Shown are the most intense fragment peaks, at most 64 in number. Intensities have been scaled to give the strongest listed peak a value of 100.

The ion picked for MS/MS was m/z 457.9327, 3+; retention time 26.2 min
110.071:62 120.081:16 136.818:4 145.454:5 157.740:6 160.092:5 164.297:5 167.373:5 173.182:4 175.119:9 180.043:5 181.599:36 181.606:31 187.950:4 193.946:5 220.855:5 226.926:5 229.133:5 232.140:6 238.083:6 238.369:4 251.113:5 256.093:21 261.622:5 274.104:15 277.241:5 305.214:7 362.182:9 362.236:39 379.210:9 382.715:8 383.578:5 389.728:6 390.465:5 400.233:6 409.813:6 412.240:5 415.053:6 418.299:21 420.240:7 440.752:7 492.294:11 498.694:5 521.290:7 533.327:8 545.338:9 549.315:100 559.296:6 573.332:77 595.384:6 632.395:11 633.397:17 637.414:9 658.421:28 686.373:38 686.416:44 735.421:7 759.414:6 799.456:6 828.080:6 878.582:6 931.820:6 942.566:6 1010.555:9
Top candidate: [TMTpro]-GPNLHGLFGR
Conf.: 0.99
Other candidates: none
Calculated monoisotopic mass: 1370.7744 Da
Share of listed intensity explained: 58%
Observed mass: 1370.776 Da
Cleavage: one end was not made by the enzyme
Ions assigned: Imm-H (110.071), Imm-F (120.081), y1 (175.119), y2 (232.140), tag ion (305.214), y3-NH3 (362.182), b1 (362.236), y3 (379.210), y7++ (400.233), b5++ (412.240), b6++ (440.752), y4 (492.294), a3 (545.338), y5 (549.315), b3 (573.332), a4 (658.421), y6 (686.373), b4 (686.416), y7 (799.456), y9 (1010.555)

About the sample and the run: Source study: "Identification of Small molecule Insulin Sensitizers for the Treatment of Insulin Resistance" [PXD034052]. In terms of species, the sample is from Mus musculus. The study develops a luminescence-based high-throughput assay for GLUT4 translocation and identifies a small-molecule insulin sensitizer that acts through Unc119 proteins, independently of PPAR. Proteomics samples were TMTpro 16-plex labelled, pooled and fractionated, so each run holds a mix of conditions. Sample conditions: multiplex: pooled TMTpro-16plex channels of mixed experimental conditions. The protein sample was treated with trypsin for digestion. The mass spectrometer used was Orbitrap Eclipse, with HCD as the fragmentation method.